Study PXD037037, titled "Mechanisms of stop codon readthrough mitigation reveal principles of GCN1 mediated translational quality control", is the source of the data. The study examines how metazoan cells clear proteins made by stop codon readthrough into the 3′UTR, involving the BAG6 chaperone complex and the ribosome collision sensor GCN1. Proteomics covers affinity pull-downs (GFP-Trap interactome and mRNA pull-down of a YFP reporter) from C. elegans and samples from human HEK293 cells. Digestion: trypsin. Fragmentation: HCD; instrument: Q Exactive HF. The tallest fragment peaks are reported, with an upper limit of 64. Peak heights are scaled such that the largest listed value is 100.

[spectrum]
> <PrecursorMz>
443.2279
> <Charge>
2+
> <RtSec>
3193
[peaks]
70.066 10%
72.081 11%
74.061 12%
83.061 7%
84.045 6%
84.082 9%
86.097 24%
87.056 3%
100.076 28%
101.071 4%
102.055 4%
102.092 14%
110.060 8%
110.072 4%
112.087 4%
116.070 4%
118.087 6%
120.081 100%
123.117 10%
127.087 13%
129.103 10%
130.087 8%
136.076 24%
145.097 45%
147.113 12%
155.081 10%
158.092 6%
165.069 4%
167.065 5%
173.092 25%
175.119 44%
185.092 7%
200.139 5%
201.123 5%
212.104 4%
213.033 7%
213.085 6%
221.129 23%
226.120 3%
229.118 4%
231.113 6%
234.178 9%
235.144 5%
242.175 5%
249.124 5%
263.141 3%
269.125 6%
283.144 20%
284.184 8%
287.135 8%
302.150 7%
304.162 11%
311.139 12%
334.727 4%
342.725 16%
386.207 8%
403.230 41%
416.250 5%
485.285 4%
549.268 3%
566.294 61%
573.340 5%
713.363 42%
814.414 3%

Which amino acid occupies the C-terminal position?
Residue: arginine (R).

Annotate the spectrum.
175.12 is y1+, 304.16 is y2+, 403.23 is y3+, 566.29 is y4+, 713.36 is y5+, 814.41 is y6+, 173.09 is b2+, 158.09 is y1-NH3+, 287.14 is y2-NH3+, 386.21 is y3-NH3+, 549.27 is y4-NH3+, 155.08 is b2-H2O+, 302.15 is b3-H2O+, 145.10 is a2+, 201.12 is internal VE-CO, 221.13 is internal TF-CO, 229.12 is internal VE, 231.11 is internal TF-H2O, 235.14 is internal YV-CO, 249.12 is internal TF, 263.14 is internal YV, 283.14 is internal FY-CO, 311.14 is internal FY, 72.08 is immonium V, 74.06 is immonium T, 84.05 is immonium E-H2O, 102.06 is immonium E, 112.09 is immonium R-NH3, 120.08 is immonium F, 136.08 is immonium Y

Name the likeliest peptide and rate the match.
ATFYVER
Confidence in the match: firm
Next best: none

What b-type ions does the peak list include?
b2.